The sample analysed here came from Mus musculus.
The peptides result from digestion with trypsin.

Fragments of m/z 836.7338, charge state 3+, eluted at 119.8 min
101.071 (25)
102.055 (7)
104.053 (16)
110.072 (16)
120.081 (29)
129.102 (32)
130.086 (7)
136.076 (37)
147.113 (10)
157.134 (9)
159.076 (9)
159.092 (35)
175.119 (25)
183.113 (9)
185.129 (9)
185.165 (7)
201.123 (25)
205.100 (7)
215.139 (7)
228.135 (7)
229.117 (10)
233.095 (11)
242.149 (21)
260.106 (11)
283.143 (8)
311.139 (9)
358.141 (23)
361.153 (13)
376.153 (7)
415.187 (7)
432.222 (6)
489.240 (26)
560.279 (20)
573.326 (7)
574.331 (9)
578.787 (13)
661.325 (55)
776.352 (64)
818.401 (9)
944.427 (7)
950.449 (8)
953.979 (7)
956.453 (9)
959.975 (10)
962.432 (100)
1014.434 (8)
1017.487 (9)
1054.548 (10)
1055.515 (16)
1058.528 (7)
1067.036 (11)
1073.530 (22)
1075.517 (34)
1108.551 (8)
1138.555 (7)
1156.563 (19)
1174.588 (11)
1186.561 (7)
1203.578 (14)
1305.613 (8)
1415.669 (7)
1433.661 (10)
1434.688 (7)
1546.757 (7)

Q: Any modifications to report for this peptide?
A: Yes, specifically oxidation on M3.

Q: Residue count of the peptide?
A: Number of residues: 21.

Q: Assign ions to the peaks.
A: 175.119 = y1 +R, 432.222 = y3 +QE, 489.240 = y4 +G, 560.279 = y5 +A, 661.325 = y6 +T, 776.352 = y7 +D, 962.432 = y8 +W, 1075.517 = y9 +I, 1203.578 = y10 +Q, 959.975 = y16^2, 1017.487 = y17^2 +D, 1067.036 = y18^2 +V, 229.117 = b2 +EV, 376.153 = b3 +M(+15.99), 1073.530 = b9, 1174.588 = b10 +T, 1305.613 = b11 +M, 1433.661 = b12 +Q, 1546.757 = b13 +I, 944.427 = y8-H2O, 1186.561 = y10-NH3, 358.141 = b3-H2O, 956.453 = b8-H2O, 1055.515 = b9-H2O, 1156.563 = b10-H2O, 578.787 = b10-H2O^2, 1415.669 = b12-H2O, 102.055 = a1, 201.123 = a2, 205.100 = internal-TM-CO, 233.095 = internal-TM, 242.149 = internal-QI, 260.106 = internal-MQ, 361.153 = internal-TMQ, 101.071 = imm Q, 104.053 = imm M, 159.092 = imm W

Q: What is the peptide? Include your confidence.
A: EVM(+15.99)VDDRLVTMQIWDTAGQER
Chance of being right: 99%

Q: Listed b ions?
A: b2, b3, b9, b10, b11, b12 and b13.

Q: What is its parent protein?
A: Ras-related protein Rab-7a (Rab7a, P51150), residues 49 to 69.